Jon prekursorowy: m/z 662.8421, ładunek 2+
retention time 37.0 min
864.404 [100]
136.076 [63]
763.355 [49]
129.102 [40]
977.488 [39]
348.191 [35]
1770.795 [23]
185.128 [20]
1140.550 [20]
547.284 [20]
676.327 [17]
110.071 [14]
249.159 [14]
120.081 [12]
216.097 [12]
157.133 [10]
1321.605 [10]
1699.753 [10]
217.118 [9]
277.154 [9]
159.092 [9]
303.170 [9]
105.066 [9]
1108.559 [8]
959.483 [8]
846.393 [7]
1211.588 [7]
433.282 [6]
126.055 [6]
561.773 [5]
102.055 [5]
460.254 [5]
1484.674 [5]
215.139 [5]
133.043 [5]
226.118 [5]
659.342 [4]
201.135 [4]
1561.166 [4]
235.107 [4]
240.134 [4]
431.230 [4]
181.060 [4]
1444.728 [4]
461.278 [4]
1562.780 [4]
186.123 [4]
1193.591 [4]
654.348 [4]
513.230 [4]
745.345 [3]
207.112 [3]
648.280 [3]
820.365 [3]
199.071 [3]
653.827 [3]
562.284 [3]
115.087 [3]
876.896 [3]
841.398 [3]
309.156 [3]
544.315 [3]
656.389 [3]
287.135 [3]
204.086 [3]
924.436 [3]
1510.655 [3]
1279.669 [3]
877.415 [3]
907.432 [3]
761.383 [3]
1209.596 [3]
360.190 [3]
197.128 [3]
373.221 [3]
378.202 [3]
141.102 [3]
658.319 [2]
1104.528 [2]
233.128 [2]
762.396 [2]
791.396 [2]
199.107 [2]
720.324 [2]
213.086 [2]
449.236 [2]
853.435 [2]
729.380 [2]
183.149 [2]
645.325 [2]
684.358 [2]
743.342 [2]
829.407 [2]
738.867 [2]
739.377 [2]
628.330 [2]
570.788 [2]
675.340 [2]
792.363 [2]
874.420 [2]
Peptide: LAYLTSESSRPT - 0.99
Modifications: none
Calculated monoisotopic mass: 1323.6670 Da
Mass error: +2.0 ppm
Share of listed intensity explained: 62%
Bond coverage: 10 of 11
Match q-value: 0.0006
Protein's organism: Mus musculus
Labelled peaks: {"102.055": "y1-H2O", "136.076": "imm Y", "157.133": "a2", "185.128": "b2", "197.128": "internal LT-H2O", "199.107": "y2-H2O", "207.112": "internal AY-CO", "215.139": "internal LT", "217.118": "y2", "235.107": "internal AY", "249.159": "internal YL-CO", "277.154": "internal YL", "348.191": "b3", "360.190": "internal YLT-H2O", "373.221": "y3", "378.202": "internal YLT", "433.282": "a4", "449.236": "internal AYLT", "460.254": "y4", "461.278": "b4", "544.315": "b5-H2O", "547.284": "y5", "561.773": "y10-H2O(2+)", "653.827": "precursor-H2O(2+)", "658.319": "y6-H2O", "676.327": "y6", "745.345": "y7-H2O", "763.355": "y7", "846.393": "y8-H2O", "864.404": "y8", "959.483": "y9-H2O", "977.488": "y9", "1108.559": "b10", "1140.550": "y10", "1193.591": "y11-H2O", "1211.588": "y11"}

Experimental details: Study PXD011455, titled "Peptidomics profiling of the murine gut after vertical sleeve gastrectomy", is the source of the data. The biological material was derived from Mus musculus. The sample: extract: 80% acetonitrile supernatant, HLB solid phase extraction, reduced and alkylated peptides. Note that the peptides were measured with no protease digestion. Instrument for these spectra: Q Exactive.